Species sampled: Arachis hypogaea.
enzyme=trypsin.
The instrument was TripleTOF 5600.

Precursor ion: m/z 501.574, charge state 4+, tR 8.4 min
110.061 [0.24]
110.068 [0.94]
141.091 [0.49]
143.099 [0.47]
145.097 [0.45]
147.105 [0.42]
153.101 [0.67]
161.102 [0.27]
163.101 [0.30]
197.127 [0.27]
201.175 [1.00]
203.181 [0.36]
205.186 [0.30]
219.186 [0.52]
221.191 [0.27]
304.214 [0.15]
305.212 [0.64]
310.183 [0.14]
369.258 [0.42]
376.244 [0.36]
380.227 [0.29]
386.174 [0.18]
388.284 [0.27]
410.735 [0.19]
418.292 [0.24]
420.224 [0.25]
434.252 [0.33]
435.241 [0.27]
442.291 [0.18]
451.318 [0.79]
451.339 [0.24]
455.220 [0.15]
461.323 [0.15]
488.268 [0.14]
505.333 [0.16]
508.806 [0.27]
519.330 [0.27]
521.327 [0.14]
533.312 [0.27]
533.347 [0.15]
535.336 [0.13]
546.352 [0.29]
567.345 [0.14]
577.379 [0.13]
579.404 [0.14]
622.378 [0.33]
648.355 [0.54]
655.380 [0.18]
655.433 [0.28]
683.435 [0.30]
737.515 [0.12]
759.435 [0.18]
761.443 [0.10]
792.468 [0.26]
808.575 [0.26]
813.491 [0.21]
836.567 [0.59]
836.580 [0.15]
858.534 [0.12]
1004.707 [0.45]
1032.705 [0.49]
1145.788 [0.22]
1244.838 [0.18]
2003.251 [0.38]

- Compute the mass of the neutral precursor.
  It is 2002.267 Da, since (m/z − 1.00728) × 4 gives that value.

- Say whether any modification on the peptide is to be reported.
  Yes. Present: an iTRAQ 8-plex tag on the N-terminus, an iTRAQ 8-plex tag on K1 and an iTRAQ 8-plex tag on K10.

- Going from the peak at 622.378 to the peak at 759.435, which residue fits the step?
  The gap comes to 137.057. The residue that fits is histidine (H), residue mass 137.059.

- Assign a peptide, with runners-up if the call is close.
  #1 [+304.2054]-K[+304.2054]VPVLVHGNK[+304.2054] [almost certain]

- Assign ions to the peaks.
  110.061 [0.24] [unknown]
110.068 [0.94] [unknown]
141.091 [0.49] [unknown]
143.099 [0.47] [unknown]
145.097 [0.45] [unknown]
147.105 [0.42] [unknown]
153.101 [0.67] [unknown]
161.102 [0.27] [unknown]
163.101 [0.30] [unknown]
197.127 [0.27] [unknown]
201.175 [1.00] [unknown]
203.181 [0.36] [unknown]
205.186 [0.30] [unknown]
219.186 [0.52] [unknown]
221.191 [0.27] [unknown]
304.214 [0.15] [unknown]
305.212 [0.64] [intact tag]
310.183 [0.14] [unknown]
369.258 [0.42] [b1²⁺]
376.244 [0.36] [unknown]
380.227 [0.29] [y4²⁺]
386.174 [0.18] [unknown]
388.284 [0.27] [unknown]
410.735 [0.19] [unknown]
418.292 [0.24] [unknown]
420.224 [0.25] [unknown]
434.252 [0.33] [unknown]
435.241 [0.27] [unknown]
442.291 [0.18] [unknown]
451.318 [0.79] [y1]
451.339 [0.24] [unknown]
455.220 [0.15] [unknown]
461.323 [0.15] [unknown]
488.268 [0.14] [unknown]
505.333 [0.16] [unknown]
508.806 [0.27] [unknown]
519.330 [0.27] [unknown]
521.327 [0.14] [unknown]
533.312 [0.27] [unknown]
533.347 [0.15] [unknown]
535.336 [0.13] [unknown]
546.352 [0.29] [unknown]
567.345 [0.14] [unknown]
577.379 [0.13] [unknown]
579.404 [0.14] [unknown]
622.378 [0.33] [y3]
648.355 [0.54] [unknown]
655.380 [0.18] [unknown]
655.433 [0.28] [unknown]
683.435 [0.30] [unknown]
737.515 [0.12] [b1]
759.435 [0.18] [y4]
761.443 [0.10] [unknown]
792.468 [0.26] [unknown]
808.575 [0.26] [a2]
813.491 [0.21] [unknown]
836.567 [0.59] [unknown]
836.580 [0.15] [b2]
858.534 [0.12] [unknown]
1004.707 [0.45] [a4]
1032.705 [0.49] [b4]
1145.788 [0.22] [b5]
1244.838 [0.18] [b6]
2003.251 [0.38] [unknown]